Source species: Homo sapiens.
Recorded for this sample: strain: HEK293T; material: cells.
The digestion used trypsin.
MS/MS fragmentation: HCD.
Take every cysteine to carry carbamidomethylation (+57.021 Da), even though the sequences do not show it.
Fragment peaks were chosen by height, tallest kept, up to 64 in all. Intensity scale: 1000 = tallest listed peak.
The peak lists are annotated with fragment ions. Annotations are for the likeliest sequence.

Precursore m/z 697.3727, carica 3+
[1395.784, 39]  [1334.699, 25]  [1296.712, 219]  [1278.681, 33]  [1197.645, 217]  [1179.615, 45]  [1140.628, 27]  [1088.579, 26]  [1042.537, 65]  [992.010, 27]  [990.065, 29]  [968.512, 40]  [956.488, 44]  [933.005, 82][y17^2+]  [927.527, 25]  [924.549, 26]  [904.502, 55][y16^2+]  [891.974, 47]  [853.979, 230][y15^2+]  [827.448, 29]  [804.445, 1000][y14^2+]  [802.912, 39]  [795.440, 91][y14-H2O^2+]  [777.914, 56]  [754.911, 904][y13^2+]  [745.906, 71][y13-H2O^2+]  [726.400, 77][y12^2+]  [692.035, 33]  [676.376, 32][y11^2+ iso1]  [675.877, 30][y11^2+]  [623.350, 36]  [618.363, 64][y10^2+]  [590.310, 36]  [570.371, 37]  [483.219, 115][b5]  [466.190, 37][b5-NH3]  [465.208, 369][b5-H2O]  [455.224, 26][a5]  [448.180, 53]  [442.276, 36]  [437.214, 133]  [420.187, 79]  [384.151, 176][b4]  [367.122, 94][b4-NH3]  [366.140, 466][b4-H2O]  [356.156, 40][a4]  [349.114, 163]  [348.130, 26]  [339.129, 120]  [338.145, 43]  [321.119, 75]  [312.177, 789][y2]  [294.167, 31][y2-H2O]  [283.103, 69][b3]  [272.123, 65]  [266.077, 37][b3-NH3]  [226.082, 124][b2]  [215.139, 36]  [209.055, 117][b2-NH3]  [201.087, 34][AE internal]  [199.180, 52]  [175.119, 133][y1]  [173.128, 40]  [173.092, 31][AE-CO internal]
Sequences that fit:
* [Gln->pyro-Glu]-QNGTVVGTDIAELLLRDHR | confident
Formula: C89H148N28O30; Monoisotopic mass: 2089.0916 Da; Precursor error: +2.2 ppm; Bonds covered: 10 of 18; Neutral mass: 2089.096 Da; Order not shown by the fragments: Q1-N2, I10-D17